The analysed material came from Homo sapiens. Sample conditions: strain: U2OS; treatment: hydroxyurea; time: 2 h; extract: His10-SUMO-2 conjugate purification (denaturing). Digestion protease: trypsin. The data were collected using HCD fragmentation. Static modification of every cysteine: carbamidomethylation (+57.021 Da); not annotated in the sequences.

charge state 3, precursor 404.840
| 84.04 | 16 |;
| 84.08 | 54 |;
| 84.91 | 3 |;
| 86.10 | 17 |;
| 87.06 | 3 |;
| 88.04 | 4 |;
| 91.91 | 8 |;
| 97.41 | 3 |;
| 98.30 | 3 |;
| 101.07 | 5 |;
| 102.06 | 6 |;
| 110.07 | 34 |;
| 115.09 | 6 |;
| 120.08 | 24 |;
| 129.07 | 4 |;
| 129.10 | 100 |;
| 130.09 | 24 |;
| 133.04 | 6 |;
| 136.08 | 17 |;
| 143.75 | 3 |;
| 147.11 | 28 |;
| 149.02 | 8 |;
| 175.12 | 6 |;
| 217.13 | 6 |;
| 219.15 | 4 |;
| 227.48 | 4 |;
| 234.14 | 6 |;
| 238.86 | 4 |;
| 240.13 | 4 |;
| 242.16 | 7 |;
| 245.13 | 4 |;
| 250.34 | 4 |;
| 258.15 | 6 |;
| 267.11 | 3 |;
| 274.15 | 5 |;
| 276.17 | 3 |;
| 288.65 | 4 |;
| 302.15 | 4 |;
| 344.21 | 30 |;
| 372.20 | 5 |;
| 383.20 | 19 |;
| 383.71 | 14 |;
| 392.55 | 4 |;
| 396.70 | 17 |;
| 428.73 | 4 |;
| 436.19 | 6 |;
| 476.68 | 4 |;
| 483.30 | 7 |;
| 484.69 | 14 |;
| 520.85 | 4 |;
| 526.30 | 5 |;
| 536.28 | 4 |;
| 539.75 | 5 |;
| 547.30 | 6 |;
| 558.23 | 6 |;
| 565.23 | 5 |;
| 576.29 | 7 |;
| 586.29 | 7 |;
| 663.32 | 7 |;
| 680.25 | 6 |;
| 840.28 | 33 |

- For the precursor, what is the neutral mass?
  Multiplying (m/z − 1.00728) by 3 gives a neutral mass of 1211.498 Da.

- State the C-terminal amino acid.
  It is lysine (K).

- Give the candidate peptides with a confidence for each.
  PFKCDECEK
Reliability: high

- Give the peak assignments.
    147.11 y1 +K
  436.19 y3 +CE
  565.23 y4 +E
  680.25 y5 +D
  840.28 y6 +C
  484.69 y7(2+) +K
  558.23 y8(2+) +F
  245.13 b2 +PF
  129.10 y1-H2O
  130.09 y1-NH3
  258.15 y2-H2O
  217.13 a2
  84.04 immonium E-H2O
  84.08 immonium K-NH3
  88.04 immonium D
  102.06 immonium E
  120.08 immonium F
  133.04 immonium C(cam)

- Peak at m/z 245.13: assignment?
  Assignment for m/z 245.13: b2, i.e. the first 2 residues (PF), charge 1+.

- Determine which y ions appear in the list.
  y1, y3, y4, y5, y6, y7 and y8.

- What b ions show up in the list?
  b2.

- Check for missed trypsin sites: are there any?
  1, namely after K3.